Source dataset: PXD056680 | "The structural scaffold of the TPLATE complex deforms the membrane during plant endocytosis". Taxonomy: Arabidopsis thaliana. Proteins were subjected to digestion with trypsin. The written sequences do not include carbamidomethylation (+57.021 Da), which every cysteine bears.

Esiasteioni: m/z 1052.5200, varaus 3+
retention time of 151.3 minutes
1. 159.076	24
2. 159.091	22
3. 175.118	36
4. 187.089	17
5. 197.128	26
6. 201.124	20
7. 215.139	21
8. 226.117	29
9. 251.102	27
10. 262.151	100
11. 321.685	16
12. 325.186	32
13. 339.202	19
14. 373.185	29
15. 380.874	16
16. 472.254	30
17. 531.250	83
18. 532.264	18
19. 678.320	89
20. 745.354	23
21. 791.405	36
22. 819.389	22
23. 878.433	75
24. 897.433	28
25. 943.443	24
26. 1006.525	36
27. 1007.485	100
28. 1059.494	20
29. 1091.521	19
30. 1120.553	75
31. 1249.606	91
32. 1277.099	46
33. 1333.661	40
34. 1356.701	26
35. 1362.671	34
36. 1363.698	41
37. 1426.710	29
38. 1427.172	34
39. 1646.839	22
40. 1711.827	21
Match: GVFSVLCSRPENVSNFLEIESLFGPDSR - secure, 99%
Modifications: only the fixed ones; Molecular formula: C139H215N37O45S; Share of listed intensity explained: 65%; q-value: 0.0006; Observed mass: 3154.538 Da; Order not fixed by the main ion series: G1-F3, S4-V5, C7-R9, P10-F16, G24-D26
Peak labels:
175.118,y(1)
201.124,int. SL
262.151,y(2)
373.185,b(4)-H2O
472.254,b(5)-H2O
531.250,y(5)
678.320,y(6)
791.405,y(7)
878.433,y(8)
897.433,b(16) 2+
1006.525,b(9)
1007.485,y(9)
1120.553,y(10)
1249.606,y(11)
1277.099,y(22) 2+
1333.661,y(23) 2+
1362.671,y(12)
1426.710,y(25) 2+